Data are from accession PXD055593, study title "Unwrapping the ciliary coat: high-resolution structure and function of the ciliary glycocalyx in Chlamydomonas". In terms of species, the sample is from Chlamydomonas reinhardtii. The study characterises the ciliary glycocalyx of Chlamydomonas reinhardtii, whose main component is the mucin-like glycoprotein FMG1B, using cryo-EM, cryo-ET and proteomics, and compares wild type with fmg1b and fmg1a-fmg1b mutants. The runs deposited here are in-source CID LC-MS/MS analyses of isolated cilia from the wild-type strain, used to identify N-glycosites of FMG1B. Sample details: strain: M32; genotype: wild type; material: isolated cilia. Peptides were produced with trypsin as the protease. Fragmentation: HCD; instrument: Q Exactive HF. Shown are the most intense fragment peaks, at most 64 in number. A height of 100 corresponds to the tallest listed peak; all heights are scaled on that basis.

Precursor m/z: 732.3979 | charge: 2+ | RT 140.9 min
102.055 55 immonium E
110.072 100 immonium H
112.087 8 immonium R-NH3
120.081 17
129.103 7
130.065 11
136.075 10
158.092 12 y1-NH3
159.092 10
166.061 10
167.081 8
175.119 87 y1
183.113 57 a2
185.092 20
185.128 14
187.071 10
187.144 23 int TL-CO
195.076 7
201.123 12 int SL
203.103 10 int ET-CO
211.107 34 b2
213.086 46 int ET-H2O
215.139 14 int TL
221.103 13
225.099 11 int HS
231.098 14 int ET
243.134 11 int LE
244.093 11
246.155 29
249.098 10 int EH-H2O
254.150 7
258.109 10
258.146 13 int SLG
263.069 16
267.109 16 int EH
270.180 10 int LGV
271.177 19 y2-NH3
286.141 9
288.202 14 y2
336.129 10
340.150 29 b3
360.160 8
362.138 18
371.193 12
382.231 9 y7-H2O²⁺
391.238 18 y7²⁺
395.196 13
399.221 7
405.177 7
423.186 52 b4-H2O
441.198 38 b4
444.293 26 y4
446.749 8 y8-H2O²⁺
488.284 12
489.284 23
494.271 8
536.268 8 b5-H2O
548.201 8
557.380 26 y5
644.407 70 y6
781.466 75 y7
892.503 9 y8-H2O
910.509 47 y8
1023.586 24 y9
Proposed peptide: [-17.0265]-QVETLEHSLGVLR
Probability: 99%
PTMs: cyclisation to pyroglutamate on the N-terminus
Elemental formula: C64H106N18O21
Precursor mass error: +2.2 ppm
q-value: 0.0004
Source protein: Lebercilin domain-containing protein (CHLRE_14g612750v5, A0A2K3CXC7)
Protein's organism: Chlamydomonas reinhardtii
Measured neutral mass: 1462.781 Da
Order not shown by the fragments: Q1-V2, G10-V11